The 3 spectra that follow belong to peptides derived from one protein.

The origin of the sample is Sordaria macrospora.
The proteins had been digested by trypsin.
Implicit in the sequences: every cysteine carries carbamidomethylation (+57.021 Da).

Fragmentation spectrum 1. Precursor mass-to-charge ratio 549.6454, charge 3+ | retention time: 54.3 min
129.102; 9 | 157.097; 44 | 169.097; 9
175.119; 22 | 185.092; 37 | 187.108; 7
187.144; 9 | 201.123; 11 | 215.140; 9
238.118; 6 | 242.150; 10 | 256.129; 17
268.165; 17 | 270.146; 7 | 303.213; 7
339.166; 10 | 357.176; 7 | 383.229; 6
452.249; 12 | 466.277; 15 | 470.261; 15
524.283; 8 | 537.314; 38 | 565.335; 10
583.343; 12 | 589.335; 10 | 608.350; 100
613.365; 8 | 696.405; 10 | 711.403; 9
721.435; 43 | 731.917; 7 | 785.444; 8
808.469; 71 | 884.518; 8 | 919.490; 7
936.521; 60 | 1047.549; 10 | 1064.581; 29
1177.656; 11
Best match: SPATLLQQSLAAYKR
Conf.: 99%
Peak labels:
m/z 608.350: y5+
m/z 808.469: y7+
m/z 936.521: y8+
m/z 157.097: a2+
m/z 721.435: y6+
m/z 537.314: y4+
m/z 185.092: b2+
m/z 1064.581: y9+
m/z 175.119: y1+
m/z 256.129: b3+
m/z 466.277: y3+
m/z 470.261: b5+
m/z 452.249: b5-H2O+
m/z 583.343: b6+
m/z 1177.656: y10+
m/z 201.123: internal-SL
m/z 339.166: b4-H2O+
m/z 589.335: y10++
m/z 1047.549: y9-NH3+
m/z 565.335: b6-H2O+
m/z 696.405: y12++
m/z 242.150: internal-LQ
m/z 215.140: internal-TL
m/z 711.403: b7+
m/z 187.144: internal-TL-CO
m/z 169.097: internal-PA
m/z 524.283: y9-NH3++
m/z 270.146: internal-PAT
m/z 357.176: b4+
m/z 919.490: y8-NH3+
m/z 731.917: y13++
m/z 303.213: y2+
m/z 238.118: b3-H2O+
m/z 383.229: internal-PATL

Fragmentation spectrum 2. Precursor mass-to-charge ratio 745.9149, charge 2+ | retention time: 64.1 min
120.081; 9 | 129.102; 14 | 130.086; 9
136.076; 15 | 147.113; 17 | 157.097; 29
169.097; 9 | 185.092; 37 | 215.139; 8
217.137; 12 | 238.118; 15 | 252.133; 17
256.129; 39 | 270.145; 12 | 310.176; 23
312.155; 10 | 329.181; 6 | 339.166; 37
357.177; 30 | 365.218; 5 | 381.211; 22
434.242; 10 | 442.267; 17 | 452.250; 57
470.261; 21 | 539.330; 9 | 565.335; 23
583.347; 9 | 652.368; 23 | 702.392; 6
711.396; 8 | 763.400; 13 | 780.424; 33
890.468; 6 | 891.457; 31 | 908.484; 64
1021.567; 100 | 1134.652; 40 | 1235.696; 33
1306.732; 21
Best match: SPATLLQQSLAAYK
Conf.: 99%
Peak labels:
m/z 1021.567: y9+
m/z 908.484: y8+
m/z 452.250: y4+
m/z 1134.652: y10+
m/z 256.129: b3+
m/z 185.092: b2+
m/z 339.166: b4-H2O+
m/z 1235.696: y11+
m/z 780.424: y7+
m/z 891.457: y8-NH3+
m/z 357.177: b4+
m/z 157.097: a2+
m/z 652.368: y6+
m/z 565.335: y5+
m/z 310.176: y2+
m/z 381.211: y3+
m/z 1306.732: y12+
m/z 470.261: b5+
m/z 147.113: y1+
m/z 252.133: internal-PAT-H2O
m/z 442.267: a5+
m/z 136.076: Imm-Y
m/z 238.118: b3-H2O+
m/z 129.102: y1-H2O+
m/z 763.400: y7-NH3+
m/z 270.145: internal-PAT
m/z 434.242: y4-H2O+
m/z 169.097: internal-PA
m/z 583.347: b6+
m/z 130.086: y1-NH3+
m/z 711.396: b7+
m/z 215.139: internal-TL
m/z 329.181: a4+
m/z 890.468: y8-H2O+
m/z 702.392: y13++

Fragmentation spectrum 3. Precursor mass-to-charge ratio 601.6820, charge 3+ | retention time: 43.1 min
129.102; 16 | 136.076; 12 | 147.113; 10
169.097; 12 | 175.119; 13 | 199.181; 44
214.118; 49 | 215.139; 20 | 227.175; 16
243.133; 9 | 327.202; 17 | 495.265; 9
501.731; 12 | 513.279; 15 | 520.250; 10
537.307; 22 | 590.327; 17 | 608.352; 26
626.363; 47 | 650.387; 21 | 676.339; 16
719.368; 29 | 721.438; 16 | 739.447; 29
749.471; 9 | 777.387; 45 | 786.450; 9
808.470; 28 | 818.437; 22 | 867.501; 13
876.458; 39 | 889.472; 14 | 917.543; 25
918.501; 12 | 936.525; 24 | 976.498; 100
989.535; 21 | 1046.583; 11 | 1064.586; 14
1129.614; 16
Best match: RSPATLLQQSLAAYKR
Conf.: 99%
Peak labels:
m/z 626.363: b6+
m/z 739.447: b7+
m/z 808.470: y7+
m/z 608.352: y5+
m/z 936.525: y8+
m/z 721.438: y6+
m/z 513.279: b5+
m/z 1064.586: y9+
m/z 175.119: y1+
m/z 867.501: b8+
m/z 136.076: Imm-Y
m/z 1046.583: y9-H2O+
m/z 495.265: b5-H2O+
Probable second peptide in the scan: LISAVESISQR (2+, m/z 601.84): b2+ 227.175, y5+ 590.327, y6+ 719.368, y7+ 818.437, y8+ 889.472

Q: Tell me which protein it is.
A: TPR repeat-containing protein (SMACR_07281, A0A8S8ZLY3).

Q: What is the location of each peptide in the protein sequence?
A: RSPATLLQQSLAAYKR (777-792), SPATLLQQSLAAYK (778-791), SPATLLQQSLAAYKR (778-792).

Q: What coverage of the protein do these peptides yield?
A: The peptides include 16 of the 1018 residues of the protein (2%).